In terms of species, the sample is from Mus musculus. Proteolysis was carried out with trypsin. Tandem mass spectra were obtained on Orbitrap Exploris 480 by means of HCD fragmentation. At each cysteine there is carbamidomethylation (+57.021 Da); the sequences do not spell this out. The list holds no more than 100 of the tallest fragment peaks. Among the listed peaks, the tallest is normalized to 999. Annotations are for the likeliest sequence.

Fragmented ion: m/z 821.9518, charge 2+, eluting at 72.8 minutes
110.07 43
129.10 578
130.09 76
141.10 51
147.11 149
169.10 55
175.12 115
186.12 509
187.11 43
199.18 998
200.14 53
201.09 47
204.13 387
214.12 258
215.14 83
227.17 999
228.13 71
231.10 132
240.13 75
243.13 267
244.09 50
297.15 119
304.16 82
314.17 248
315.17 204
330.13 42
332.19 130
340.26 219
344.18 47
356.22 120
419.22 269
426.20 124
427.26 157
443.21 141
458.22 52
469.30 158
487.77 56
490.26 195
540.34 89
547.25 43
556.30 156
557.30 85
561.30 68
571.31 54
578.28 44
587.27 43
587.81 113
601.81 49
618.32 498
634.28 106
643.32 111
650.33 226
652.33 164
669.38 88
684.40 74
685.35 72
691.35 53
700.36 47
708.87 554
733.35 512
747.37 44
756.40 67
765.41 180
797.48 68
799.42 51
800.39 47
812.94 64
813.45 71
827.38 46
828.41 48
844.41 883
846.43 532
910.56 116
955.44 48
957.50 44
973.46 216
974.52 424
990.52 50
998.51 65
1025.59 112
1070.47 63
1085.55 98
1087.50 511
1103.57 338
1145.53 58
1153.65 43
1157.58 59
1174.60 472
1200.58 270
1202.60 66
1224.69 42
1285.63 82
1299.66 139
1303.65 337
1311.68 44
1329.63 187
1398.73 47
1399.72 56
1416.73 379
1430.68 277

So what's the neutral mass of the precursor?
The value is 1641.889 Da, the product of (m/z − 1.00728) and 2.

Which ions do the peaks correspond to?
b2+ at 227.17; a2+ at 199.18; y1-H2O+ at 129.10; y14++ at 708.87; y9+ at 846.43; y8+ at 733.35; y2-H2O+ at 186.12; y7+ at 618.32; y12+ at 1174.60; y10+ at 974.52; y2+ at 204.13; y14+ at 1416.73; y11+ at 1103.57; y13+ at 1303.65; y4+ at 419.22; internal LE at 243.13; internal LEA at 314.17; b3+ at 340.26; y3-NH3+ at 315.17; y5+ at 490.26; y15++ at 765.41; y13++ at 652.33; b4+ at 469.30; internal ILEA at 427.26; y1+ at 147.11; internal LEAE at 443.21; y3+ at 332.19; internal ILE at 356.22; b8+ at 910.56; y12++ at 587.81; b9+ at 1025.59; y13-H2O++ at 643.32; y11-H2O+ at 1085.55; b5+ at 540.34; b6+ at 669.38; internal LE-CO at 215.14; y13-H2O+ at 1285.63; y1-NH3+ at 130.09; p-NH3++ at 813.45; y6+ at 561.30; b7+ at 797.48; p-H2O++ at 812.94; y12-NH3+ at 1157.58; y10++ at 487.77; y14-NH3+ at 1399.72; internal EAEK at 458.22; internal DGA at 244.09; y9-H2O+ at 828.41; y14-H2O+ at 1398.73; internal EA at 201.09; y14-NH3++ at 700.36; y10-NH3+ at 957.50; b11+ at 1153.65; y2-NH3+ at 187.11; internal EAE at 330.13; b12+ at 1224.69

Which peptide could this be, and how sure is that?
IILEAEKIDGAASQGK, near certain
Another precursor seems to contribute: NVTELNEPLSNEER, charge 2, m/z 822.39; its peaks: y1+ at 175.12; b2+ at 214.12; y2+ at 304.16; y4+ at 547.25; b5+ at 557.30; y5+ at 634.28; y6+ at 747.37; y7+ at 844.41; y8+ at 973.46; y9+ at 1087.50; y10+ at 1200.58; y11+ at 1329.63; y12+ at 1430.68